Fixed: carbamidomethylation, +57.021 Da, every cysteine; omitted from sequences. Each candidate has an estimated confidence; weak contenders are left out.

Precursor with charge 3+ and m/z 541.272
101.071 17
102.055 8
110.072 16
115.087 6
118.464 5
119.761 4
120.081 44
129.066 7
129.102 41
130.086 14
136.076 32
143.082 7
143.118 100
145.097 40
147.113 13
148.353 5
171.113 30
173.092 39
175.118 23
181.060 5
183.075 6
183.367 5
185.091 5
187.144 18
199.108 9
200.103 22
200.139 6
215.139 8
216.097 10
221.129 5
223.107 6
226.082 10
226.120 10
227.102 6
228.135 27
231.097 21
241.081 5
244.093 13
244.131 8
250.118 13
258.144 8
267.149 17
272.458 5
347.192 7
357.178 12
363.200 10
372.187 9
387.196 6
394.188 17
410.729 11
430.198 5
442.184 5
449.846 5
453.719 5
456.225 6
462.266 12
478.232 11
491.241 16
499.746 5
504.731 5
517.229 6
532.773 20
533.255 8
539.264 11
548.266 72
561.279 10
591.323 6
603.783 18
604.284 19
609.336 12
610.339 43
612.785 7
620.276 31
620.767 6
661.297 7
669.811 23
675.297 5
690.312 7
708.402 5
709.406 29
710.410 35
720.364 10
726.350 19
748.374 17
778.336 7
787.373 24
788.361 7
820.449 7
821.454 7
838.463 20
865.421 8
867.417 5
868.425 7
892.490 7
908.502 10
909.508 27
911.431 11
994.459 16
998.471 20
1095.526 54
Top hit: AVINEPSYKENAMR
Confidence in the match: firm
PTMs: none
Matched intensity: 36%
Backbone bonds with an ion: 10 of 13
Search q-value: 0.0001
Protein match: UDP-glucuronosyltransferase 2A3 (Ugt2a3, Q8BWQ1)
Peak identities: 143.118 a2, 548.266 y9^2, 1095.526 y9, 136.076 imm. Y, 620.276 y5, 171.113 b2, 669.811 y11^2, 175.118 y1, 998.471 y8, 604.284 y10-NH3^2, 726.350 y12^2, 603.783 y10-H2O^2, 748.374 y6, 491.241 y4, 357.178 INE internal, 539.264 y9-H2O^2, 911.431 y7, 102.055 imm. E, 661.297 y11-NH3^2, 612.785 y10^2, 456.225 y7^2, 499.746 y8^2
Probably mixed in: TAAQVFVSTR/2 at m/z 540.30, with 173.092 b2, 244.131 b3, 363.200 y3, 372.187 b4, 462.266 y4, 609.336 y5, 708.402 y6

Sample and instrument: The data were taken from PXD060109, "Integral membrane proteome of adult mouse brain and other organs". The biological material was derived from Mus musculus. Sample details: genotype: wild type; material: intestine; extract: integral membrane fraction (carbonate-extracted); time: adult. Protease used: trypsin.